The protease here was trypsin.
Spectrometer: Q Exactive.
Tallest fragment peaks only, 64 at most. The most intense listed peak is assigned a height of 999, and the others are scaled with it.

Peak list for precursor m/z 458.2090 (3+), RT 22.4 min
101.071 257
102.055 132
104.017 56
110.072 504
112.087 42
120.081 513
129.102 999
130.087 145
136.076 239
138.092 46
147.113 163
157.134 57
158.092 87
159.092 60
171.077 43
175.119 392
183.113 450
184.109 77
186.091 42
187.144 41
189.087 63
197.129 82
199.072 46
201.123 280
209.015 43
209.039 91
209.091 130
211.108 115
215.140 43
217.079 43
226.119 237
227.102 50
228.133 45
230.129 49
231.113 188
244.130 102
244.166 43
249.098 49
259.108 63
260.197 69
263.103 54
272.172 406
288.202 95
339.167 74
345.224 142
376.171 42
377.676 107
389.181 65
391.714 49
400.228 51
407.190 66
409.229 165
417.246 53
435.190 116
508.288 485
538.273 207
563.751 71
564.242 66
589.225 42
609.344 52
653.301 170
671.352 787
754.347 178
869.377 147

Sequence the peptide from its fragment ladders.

The uncharged mass of the precursor at m/z 458.2090 (3+) is 1371.605 Da.

The y series goes from the C-terminus, and its starting value is water plus a proton (19.018):
y1 175.119: +156.101 = R
y2 272.172: +97.053 = P
y3 409.229: +137.057 = H
y4 538.273: +129.044 = E
y5 653.301: +115.028 = D
y6 754.347: +101.046 = T
y7 869.377: +115.030 = D
MH+ - last y ion: 503.24 = a gap of unknown composition

Together the steps give {503.24}DTDEHPR, with each open stretch written as its mass.

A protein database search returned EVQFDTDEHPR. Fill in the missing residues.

Gap 503.24 -> EVQF (503.238)
Calculated mass 1371.606 Da; observed 1371.605 Da.

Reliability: 99%
Annotated peaks:
  101.071 Imm-Q
  102.055 a1+
  110.072 Imm-H
  112.087 Imm-R-NH3
  120.081 Imm-F
  158.092 y1-NH3+
  175.119 y1+
  201.123 a2+
  211.108 b2-H2O+
  272.172 y2+
  339.167 b3-H2O+
  377.676 y6++
  409.229 y3+
  435.190 y7++
  538.273 y4+
  563.751 y9-H2O++
  564.242 y9-NH3++
  653.301 y5+
  754.347 y6+
  869.377 y7+